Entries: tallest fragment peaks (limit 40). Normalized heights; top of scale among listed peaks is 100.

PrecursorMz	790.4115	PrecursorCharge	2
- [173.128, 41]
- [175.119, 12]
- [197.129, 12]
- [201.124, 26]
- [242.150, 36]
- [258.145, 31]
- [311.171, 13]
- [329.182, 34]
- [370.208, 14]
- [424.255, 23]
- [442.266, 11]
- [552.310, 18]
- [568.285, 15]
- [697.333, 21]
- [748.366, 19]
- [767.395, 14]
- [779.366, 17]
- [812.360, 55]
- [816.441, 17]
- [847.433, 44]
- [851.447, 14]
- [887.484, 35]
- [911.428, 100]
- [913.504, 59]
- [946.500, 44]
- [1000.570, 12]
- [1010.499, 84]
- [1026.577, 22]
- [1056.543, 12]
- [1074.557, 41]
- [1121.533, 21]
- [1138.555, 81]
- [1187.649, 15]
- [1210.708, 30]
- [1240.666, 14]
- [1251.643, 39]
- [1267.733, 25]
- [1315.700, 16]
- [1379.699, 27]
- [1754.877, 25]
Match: TVGALQVVDEFVM[Oxidation]R
Confidence in the match: 99%
Monoisotopic mass: 1578.8076 Da
Precursor error: +0.5 ppm
Measured neutral mass: 1578.808 Da
Stretches of unproven order: T1-V2, F11-M13
Fragment matches: 173.128 -> a2 | 175.119 -> y1 | 201.124 -> b2 | 242.150 -> internal-LQ | 258.145 -> b3 | 311.171 -> b4-H2O | 329.182 -> b4 | 370.208 -> internal-GALQ | 424.255 -> b5-H2O | 442.266 -> b5 | 552.310 -> b6-H2O | 568.285 -> y4 | 697.333 -> y5 | 748.366 -> y6-CH4SO | 812.360 -> y6 | 847.433 -> y7-CH4SO | 911.428 -> y7 | 946.500 -> y8-CH4SO | 1010.499 -> y8 | 1074.557 -> y9-CH4SO | 1121.533 -> y9-NH3 | 1138.555 -> y9 | 1240.666 -> b12-H2O | 1251.643 -> y10 | 1315.700 -> y12-CH4SO | 1379.699 -> y12

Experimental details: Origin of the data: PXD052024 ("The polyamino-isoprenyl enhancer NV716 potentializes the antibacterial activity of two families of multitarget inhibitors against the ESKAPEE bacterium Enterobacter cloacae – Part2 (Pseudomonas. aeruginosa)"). This sample is of Pseudomonas aeruginosa BWHPSA046 origin. Conditions of this sample: strain: PAO1; material: total cell lysate; extract: streptavidin enrichment of desthiobiotin-clicked proteins. Protease used: trypsin. For these measurements the instrument was Q Exactive Plus. The software merged each recognised isotope cluster into one peak at charge 1.